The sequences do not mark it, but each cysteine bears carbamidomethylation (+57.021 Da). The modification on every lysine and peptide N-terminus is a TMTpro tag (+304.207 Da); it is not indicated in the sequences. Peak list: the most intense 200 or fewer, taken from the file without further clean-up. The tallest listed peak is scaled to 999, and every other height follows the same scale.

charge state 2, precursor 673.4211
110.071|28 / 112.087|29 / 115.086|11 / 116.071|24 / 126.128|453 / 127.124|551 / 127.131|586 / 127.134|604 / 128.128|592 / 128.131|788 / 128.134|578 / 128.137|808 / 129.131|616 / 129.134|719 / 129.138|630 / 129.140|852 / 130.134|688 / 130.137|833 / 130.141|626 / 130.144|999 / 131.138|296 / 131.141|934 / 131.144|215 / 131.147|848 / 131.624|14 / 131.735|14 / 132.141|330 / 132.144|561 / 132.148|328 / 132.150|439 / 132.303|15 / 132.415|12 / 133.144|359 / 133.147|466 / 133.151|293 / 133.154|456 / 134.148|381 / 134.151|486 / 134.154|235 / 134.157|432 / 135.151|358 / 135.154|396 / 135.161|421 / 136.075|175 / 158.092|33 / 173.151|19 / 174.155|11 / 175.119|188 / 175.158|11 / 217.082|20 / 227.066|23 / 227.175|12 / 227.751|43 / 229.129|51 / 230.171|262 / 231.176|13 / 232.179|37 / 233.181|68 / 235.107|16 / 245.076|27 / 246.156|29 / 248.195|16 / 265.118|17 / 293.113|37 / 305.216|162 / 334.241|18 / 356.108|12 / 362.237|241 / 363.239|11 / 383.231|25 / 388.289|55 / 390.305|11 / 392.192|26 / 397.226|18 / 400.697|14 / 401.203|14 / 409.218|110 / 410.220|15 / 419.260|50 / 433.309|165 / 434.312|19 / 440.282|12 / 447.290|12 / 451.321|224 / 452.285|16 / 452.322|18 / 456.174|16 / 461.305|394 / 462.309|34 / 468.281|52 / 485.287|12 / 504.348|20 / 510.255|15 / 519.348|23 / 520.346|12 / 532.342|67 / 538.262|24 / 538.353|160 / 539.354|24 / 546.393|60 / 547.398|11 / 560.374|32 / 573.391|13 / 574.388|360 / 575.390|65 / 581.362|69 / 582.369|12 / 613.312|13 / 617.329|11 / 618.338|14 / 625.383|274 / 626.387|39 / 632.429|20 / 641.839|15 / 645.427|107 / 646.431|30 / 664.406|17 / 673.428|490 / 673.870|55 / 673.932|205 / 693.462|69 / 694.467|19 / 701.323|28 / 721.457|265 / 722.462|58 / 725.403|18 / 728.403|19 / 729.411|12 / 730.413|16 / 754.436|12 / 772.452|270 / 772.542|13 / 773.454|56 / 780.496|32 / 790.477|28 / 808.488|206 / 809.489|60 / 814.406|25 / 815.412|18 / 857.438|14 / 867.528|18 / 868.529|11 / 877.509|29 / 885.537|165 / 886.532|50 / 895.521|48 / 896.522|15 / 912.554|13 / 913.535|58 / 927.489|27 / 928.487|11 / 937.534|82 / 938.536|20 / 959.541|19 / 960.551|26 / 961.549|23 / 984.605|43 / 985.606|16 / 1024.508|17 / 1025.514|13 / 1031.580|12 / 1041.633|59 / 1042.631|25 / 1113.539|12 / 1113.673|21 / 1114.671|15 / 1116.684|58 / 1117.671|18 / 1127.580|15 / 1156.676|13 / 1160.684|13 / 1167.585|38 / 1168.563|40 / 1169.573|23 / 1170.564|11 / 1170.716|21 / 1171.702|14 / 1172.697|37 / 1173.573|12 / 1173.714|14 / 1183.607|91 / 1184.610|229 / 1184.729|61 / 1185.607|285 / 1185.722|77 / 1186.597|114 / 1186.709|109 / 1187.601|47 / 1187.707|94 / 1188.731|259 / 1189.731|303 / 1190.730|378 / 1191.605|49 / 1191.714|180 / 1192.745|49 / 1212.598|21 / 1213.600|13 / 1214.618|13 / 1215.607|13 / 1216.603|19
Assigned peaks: 126.128 tag reporter; 127.124 tag reporter; 127.131 tag reporter; 127.134 tag reporter; 128.128 tag reporter; 128.131 tag reporter; 128.134 tag reporter; 128.137 tag reporter; 129.131 tag reporter; 129.134 tag reporter; 129.138 tag reporter; 129.140 tag reporter; 130.134 tag reporter; 130.137 tag reporter; 130.141 tag reporter; 130.144 tag reporter; 131.138 tag reporter; 131.141 tag reporter; 131.144 tag reporter; 131.147 tag reporter; 132.141 tag reporter; 132.144 tag reporter; 132.148 tag reporter; 132.150 tag reporter; 133.144 tag reporter; 133.147 tag reporter; 133.151 tag reporter; 133.154 tag reporter; 134.148 tag reporter; 134.151 tag reporter; 134.154 tag reporter; 134.157 tag reporter; 135.151 tag reporter; 135.154 tag reporter; 135.161 tag reporter; 305.216 whole tag; 334.241 a1; 362.237 b1; 363.239 b1 13C; 433.309 a2; 434.312 a2 13C; 451.321 y1; 452.322 y1 13C; 461.305 b2; 462.309 b2 13C; 538.353 y2; 539.354 y2 13C; 546.393 a3; 547.398 a3 13C; 574.388 b3; 575.390 b3 13C; 625.383 y3; 626.387 y3 13C; 693.462 a4; 694.467 a4 13C; 721.457 b4; 722.462 b4 13C; 754.436 y4-H2O; 772.452 y4; 773.454 y4 13C; 780.496 a5; 790.477 b5-H2O; 808.488 b5; 809.489 b5 13C; 867.528 y5-H2O; 868.529 y5-H2O 13C; 877.509 b6-H2O; 885.537 y5; 895.521 b6; 896.522 b6 13C; 984.605 y6; 985.606 y6 13C
Suggested sequence: GVLFSSK
Chance of being right: 99%
Calculated monoisotopic mass: 1344.8262 Da
Matched intensity: 78%
Bonds covered: 6 of 6
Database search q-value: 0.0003
Stretches of unproven order: none

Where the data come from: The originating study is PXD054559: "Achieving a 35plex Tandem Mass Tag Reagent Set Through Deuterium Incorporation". The sample was prepared from Homo sapiens. The proteins underwent trypsin digestion. Fragmentation | HCD.